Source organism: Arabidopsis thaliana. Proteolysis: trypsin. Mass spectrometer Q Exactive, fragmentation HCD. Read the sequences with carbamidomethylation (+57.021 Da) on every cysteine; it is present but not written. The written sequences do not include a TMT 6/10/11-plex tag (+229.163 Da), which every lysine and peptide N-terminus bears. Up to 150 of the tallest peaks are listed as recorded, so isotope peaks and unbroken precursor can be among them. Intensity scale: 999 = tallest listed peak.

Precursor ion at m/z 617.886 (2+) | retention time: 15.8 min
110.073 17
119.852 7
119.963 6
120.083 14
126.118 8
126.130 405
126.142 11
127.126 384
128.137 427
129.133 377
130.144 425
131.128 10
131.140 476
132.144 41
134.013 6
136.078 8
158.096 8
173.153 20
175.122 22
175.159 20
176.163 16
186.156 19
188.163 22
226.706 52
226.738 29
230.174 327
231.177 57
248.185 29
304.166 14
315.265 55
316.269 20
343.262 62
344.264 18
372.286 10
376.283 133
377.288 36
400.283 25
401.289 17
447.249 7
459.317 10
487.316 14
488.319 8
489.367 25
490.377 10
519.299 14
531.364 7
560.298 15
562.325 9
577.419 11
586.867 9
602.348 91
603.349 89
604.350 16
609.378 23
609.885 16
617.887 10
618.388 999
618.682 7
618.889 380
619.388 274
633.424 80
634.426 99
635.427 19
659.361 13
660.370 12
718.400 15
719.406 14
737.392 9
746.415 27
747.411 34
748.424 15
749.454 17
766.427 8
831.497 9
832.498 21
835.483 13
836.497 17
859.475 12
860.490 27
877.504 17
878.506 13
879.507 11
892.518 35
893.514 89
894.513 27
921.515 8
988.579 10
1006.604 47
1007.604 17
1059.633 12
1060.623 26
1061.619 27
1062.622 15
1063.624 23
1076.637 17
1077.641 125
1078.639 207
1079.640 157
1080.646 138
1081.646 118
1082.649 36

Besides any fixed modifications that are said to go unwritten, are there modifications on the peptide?
No.

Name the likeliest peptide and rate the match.
LGSDGSLK - confident, 99%

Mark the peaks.
126.118 is reporter, 126.130 is reporter, 127.126 is reporter, 128.137 is reporter, 129.133 is reporter, 130.144 is reporter, 131.140 is reporter, 132.144 is reporter+i, 230.174 is intact tag, 231.177 is intact tag+i, 315.265 is a1, 316.269 is a1+i, 343.262 is b1, 344.264 is b1+i, 372.286 is a2, 376.283 is y1, 377.288 is y1+i, 400.283 is b2, 459.317 is a3, 487.316 is b3, 488.319 is b3+i, 489.367 is y2, 490.377 is y2+i, 602.348 is b4, 609.378 is precursor-NH3^2, 609.885 is precursor-NH3^2+i, 617.887 is precursor^2, 633.424 is y4, 659.361 is b5, 718.400 is a6, 719.406 is a6+i, 746.415 is b6, 831.497 is a7, 835.483 is y6, 859.475 is b7, 892.518 is y7

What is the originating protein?
EP1-like glycoprotein 1 (At1g78820, Q9ZVA1), residues 297 to 304 (not unique: other genes encoding it, 6).

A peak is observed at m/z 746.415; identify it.
What appears at m/z 746.415 is b6, namely the first 6 residues (LGSDGS), charge 1+.